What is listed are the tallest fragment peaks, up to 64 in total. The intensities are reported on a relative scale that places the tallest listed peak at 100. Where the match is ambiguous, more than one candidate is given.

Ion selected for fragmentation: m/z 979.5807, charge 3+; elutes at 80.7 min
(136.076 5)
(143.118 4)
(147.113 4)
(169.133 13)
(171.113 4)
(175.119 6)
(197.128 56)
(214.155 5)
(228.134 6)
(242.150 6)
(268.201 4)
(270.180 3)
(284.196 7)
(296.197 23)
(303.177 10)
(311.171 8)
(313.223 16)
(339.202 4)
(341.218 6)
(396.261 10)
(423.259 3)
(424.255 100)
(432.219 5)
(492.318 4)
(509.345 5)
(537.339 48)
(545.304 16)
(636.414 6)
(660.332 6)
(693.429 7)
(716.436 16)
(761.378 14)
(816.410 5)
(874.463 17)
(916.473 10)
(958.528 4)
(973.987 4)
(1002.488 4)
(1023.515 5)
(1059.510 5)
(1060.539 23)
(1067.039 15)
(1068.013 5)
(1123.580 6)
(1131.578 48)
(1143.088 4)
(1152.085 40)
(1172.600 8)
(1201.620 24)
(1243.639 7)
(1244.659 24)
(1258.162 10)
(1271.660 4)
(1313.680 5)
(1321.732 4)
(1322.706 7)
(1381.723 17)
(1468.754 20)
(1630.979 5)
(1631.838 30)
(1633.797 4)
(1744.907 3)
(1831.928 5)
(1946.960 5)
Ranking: {"GILIGIGALAVASAVPVISYLNQPPVYIK": 0.90}
Modified residues: none
Precursor mass error: +1.8 ppm
Explained intensity: 6%
Bonds covered: 6 of 28
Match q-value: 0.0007
Neutral mass: 2935.720 Da
Order not shown by the fragments: G1-I2, I4-L21, N22-Q23, P24-V26, Y27-I28
Labelled peaks: 136.076 imm(Y); 143.118 a2; 147.113 y1; 171.113 b2; 284.196 b3; 423.259 y3; 716.436 y6; 958.528 y8

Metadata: Recorded for this sample: organism: Metallosphaera javensis; material: whole cells; treatment: none (host monoculture). Proteolytic enzyme: trypsin. Peptides were fragmented with HCD and the spectra were recorded on Orbitrap Exploris 480.